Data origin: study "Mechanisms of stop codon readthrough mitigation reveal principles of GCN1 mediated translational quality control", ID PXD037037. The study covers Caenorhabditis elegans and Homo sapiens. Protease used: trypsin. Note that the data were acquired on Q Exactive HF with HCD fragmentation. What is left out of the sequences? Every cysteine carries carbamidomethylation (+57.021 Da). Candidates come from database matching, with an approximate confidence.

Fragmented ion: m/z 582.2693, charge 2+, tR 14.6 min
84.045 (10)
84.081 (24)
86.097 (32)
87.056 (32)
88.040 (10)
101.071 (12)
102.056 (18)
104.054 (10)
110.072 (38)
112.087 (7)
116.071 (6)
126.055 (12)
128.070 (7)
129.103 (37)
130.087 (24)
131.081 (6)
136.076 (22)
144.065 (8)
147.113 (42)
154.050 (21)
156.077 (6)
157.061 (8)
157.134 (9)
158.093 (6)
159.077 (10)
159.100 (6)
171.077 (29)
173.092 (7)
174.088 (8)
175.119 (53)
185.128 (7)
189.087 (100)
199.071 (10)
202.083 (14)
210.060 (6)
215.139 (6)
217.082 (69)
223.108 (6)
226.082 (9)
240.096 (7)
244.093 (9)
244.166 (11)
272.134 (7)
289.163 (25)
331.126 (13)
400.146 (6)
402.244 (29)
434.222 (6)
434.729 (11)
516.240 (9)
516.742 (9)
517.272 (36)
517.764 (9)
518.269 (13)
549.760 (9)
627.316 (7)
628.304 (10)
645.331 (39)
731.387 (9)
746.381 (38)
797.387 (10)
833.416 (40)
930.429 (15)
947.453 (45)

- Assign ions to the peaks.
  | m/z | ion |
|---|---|
| 175.12 | y1 +R |
| 289.16 | y2 +N |
| 402.24 | y3 +I |
| 517.27 | y4 +D |
| 645.33 | y5 +Q |
| 746.38 | y6 +T |
| 833.42 | y7 +S |
| 947.45 | y8 +N |
| 217.08 | b2 +SE |
| 331.13 | b3 +N |
| 158.09 | y1-NH3 |
| 272.13 | y2-NH3 |
| 627.32 | y5-H2O |
| 628.30 | y5-NH3 |
| 930.43 | y8-NH3 |
| 199.07 | b2-H2O |
| 400.15 | b4-H2O |
| 189.09 | a2 |
| 174.09 | internal NS-CO |
| 202.08 | internal NS |
| 226.08 | internal EN-H2O |
| 244.09 | internal EN |
| 84.05 | imm. E-H2O |
| 86.10 | imm. L/I |
| 87.06 | imm. N |
| 88.04 | imm. D |
| 101.07 | imm. Q |
| 102.06 | imm. E |
| 112.09 | imm. R-NH3 |

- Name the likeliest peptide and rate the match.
  SENSTQDINR
Certainty: firm

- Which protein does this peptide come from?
  Chaperone ric-8 (ric-8, Q9GSX9, Caenorhabditis elegans), residues 215 to 224.

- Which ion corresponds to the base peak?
  The annotation at m/z 189.087 is a2, which stands for the first 2 residues (SE), charge 1+, minus CO.